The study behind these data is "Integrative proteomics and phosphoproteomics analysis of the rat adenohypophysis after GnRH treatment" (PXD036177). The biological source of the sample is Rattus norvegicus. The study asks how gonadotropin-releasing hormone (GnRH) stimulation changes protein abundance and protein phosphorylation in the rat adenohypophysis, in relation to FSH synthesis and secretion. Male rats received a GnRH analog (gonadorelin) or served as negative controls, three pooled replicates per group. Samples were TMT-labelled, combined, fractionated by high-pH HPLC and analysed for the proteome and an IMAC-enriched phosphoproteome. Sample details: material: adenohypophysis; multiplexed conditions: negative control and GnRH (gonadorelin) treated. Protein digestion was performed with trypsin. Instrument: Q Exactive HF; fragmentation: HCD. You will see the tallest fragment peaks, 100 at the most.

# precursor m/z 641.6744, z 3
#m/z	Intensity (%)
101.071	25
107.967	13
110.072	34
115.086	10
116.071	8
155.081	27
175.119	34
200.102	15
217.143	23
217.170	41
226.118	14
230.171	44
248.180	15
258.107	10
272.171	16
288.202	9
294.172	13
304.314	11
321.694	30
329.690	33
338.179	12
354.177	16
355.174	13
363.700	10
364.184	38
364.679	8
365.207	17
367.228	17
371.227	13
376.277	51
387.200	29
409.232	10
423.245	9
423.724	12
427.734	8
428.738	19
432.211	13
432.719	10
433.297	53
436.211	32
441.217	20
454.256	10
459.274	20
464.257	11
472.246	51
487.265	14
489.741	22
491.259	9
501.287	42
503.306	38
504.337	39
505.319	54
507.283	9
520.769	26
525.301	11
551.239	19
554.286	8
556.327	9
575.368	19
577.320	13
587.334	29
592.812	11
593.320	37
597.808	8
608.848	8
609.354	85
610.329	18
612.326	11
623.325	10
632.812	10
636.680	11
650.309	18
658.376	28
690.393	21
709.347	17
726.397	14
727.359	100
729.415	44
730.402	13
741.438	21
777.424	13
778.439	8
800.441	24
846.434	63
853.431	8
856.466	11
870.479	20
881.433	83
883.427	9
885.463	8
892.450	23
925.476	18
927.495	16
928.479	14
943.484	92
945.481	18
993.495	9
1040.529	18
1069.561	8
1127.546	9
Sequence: unassigned
Measured neutral mass: 1922.001 Da